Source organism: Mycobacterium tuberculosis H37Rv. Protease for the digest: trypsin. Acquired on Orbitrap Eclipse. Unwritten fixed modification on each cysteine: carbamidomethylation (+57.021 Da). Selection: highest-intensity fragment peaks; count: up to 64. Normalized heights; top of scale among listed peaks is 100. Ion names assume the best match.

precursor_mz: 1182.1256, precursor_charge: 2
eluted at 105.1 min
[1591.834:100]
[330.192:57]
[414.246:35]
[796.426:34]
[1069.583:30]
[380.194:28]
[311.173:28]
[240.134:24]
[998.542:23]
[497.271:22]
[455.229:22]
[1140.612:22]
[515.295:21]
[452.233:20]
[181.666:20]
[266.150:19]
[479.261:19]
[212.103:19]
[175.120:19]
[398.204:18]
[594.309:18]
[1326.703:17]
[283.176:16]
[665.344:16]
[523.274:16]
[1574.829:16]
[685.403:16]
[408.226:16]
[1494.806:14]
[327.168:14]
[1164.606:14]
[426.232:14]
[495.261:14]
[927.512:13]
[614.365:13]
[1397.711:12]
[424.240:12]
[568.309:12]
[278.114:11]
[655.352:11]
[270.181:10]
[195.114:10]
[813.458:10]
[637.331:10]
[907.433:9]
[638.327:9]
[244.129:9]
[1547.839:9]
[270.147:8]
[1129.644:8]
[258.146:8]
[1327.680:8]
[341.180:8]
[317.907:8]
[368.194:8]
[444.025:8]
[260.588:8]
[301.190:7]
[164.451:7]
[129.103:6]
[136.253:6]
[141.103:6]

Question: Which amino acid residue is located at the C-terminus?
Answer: Residue: arginine (R).

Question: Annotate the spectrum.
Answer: y16 = 1591.83, y4 = 414.25, y16++ = 796.43, y11 = 1069.58, b4-H2O = 311.17, internal PAA = 240.13, y10 = 998.54, b6-H2O = 455.23, y12 = 1140.61, y5 = 515.30, internal PPAW = 452.23, internal PPA = 266.15, b3-H2O = 212.10, y1 = 175.12, internal PPAWAA = 594.31, y13 = 1326.70, y16-NH3 = 1574.83, y7 = 685.40, y15 = 1494.81, y9 = 927.51, y6 = 614.37, y14 = 1397.71, b7-H2O = 568.31, b8-H2O = 655.35, internal PP = 195.11, y8 = 813.46, internal SVG = 244.13, internal TPA = 270.15, internal ASV = 258.15, b5-H2O = 368.19

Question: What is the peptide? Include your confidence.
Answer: AASVGSLSVPPAWAAANQAVTPAAR
How sure: firm, 99%

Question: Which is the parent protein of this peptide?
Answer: PE family protein (PPE60, A0A0U0QNM7), residues 413 to 437 (other genes whose proteins hold it: 6).

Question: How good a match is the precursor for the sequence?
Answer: Expected m/z 1182.1269; deviation -1.1 ppm.